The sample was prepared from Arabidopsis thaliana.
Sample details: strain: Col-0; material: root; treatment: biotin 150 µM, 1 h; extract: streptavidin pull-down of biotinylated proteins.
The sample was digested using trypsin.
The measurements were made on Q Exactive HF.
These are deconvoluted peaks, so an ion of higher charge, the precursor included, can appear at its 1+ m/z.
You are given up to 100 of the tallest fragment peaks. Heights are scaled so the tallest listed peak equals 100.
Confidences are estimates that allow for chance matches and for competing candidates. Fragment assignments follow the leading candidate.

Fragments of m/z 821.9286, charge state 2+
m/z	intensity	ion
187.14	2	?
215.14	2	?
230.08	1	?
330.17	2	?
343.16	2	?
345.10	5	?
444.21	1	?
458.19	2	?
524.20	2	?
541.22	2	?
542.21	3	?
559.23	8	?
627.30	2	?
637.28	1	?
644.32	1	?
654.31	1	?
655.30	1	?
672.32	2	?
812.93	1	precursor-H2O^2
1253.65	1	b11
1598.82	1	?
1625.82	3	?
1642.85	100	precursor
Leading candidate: [Formyl]-RLASINVENVETNR
Probability correct: 15%
Could also be: RLAS[Formyl]INVENVETNR [15%]; anything else [70%]